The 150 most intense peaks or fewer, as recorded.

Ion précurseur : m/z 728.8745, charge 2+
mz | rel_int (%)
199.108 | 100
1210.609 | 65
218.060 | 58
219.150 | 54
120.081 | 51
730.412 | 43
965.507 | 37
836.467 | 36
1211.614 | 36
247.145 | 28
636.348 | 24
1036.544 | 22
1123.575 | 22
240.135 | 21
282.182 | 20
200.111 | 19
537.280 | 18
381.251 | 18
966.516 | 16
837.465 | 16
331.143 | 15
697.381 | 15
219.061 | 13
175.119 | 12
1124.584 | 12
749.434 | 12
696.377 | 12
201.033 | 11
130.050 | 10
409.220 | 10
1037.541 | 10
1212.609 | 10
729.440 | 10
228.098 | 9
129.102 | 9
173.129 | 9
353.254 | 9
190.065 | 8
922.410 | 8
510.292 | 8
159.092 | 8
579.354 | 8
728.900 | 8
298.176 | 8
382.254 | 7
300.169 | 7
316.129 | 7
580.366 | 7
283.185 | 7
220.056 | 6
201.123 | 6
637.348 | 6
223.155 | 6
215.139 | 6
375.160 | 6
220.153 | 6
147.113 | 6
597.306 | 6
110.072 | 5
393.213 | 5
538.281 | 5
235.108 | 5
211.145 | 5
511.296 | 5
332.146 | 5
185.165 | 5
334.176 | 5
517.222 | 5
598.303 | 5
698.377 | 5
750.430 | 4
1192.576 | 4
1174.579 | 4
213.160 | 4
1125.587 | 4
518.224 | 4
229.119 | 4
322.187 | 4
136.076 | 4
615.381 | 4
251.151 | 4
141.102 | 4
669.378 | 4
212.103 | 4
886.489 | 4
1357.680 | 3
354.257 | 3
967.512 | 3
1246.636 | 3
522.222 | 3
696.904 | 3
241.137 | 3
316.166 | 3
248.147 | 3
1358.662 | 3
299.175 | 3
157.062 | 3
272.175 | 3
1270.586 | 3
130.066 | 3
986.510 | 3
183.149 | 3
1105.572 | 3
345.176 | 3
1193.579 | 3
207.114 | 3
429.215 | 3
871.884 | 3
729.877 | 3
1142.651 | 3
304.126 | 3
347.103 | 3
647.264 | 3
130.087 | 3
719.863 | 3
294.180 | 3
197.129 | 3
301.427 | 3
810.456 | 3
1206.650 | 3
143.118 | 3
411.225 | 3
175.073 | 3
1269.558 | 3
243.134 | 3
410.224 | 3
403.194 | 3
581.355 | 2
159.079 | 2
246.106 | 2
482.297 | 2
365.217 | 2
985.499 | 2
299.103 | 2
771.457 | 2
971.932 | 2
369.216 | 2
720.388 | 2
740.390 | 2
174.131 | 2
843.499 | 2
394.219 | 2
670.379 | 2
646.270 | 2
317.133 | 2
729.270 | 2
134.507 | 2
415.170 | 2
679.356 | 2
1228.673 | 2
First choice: VFSSAESLVQSFR [high, 99%]
Precursor error: -0.9 ppm; Cleavages seen: 12 of 12; Protein: Ubiquitin-protein ligase E3A (ube3a, Q5U398); Position in protein: 138-150; Measured neutral mass: 1455.734 Da; Stretches of unproven order: none
Explained peaks: 120.08 is F immonium | 157.06 is int. SS-H2O | 159.08 is int. SA | 173.13 is int. SL-CO | 174.13 is int. SL-CO isotope | 175.07 is int. SS | 175.12 is y1 | 185.17 is int. LV-CO | 201.12 is int. SL | 207.11 is int. FS-CO | 213.16 is int. LV | 219.15 is a2 | 220.15 is a2 isotope | 235.11 is int. FS | 247.15 is b2 | 248.15 is b2 isotope | 316.17 is b3-H2O | 322.19 is y2 | 334.18 is b3 | 409.22 is y3 | 410.22 is y3 isotope | 537.28 is y4 | 538.28 is y4 isotope | 636.35 is y5 | 637.35 is y5 isotope | 749.43 is y6 | 836.47 is y7 | 837.47 is y7 isotope | 965.51 is y8 | 966.52 is y8 isotope | 967.51 is y8 2nd isotope | 1036.54 is y9 | 1037.54 is y9 isotope | 1105.57 is y10-H2O | 1123.58 is y10 | 1124.58 is y10 isotope | 1125.59 is y10 2nd isotope | 1210.61 is y11 | 1211.61 is y11 isotope | 1212.61 is y11 2nd isotope | 1357.68 is y12

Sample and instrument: This one is from Danio rerio. GI tract homogenized in 1% SDS with sonication; proteins run ~2 cm into 12% SDS-PAGE, in-gel reduction, alkylation and trypsin digestion; peptides extracted with formic acid/acetonitrile; label-free LC-MS/MS on Q Exactive HF. Conditions of this sample: material: gastrointestinal tract. Proteins were cut into peptides with trypsin. Recorded with HCD fragmentation (instrument: Q Exactive HF).